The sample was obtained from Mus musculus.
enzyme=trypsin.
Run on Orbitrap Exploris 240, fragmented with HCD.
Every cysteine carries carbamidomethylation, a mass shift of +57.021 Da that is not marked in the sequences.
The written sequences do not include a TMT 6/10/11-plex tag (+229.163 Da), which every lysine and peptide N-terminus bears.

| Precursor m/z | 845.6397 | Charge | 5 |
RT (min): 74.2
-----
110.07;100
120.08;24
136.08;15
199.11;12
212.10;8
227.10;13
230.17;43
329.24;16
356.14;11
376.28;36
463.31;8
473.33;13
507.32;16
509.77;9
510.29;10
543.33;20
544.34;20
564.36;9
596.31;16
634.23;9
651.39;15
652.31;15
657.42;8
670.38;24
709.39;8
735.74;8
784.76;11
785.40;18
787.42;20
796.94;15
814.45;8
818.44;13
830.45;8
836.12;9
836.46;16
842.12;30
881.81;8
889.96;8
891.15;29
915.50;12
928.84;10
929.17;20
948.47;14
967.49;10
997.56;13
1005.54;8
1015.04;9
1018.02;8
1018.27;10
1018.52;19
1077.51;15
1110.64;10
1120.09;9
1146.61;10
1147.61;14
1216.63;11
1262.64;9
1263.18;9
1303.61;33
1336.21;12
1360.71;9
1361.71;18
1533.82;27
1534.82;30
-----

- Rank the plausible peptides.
  MADKDGDLIATKEEFTAFLHPEEYDYMK
Est. probability: 99%

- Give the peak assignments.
  110.07  H immonium
230.17  intact tag
376.28  y1
1303.61  y8
842.12  b17+++
891.15  b18+++
120.08  F immonium
670.38  y3
929.17  b19+++ isotope
785.40  y4
507.32  y2
596.31  b7++
652.31  y8++
1077.51  y6
136.08  Y immonium
948.47  y5
818.44  b16+++
227.10  internal-PE
1336.21  b18++
199.11  internal-PE-CO
356.14  internal-PEE
784.76  b15+++
928.84  b19+++
510.29  b5++
634.23  internal-PEEYD
735.74  b14+++
709.39  b9++

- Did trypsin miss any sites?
  2 missed, following K4 and K12.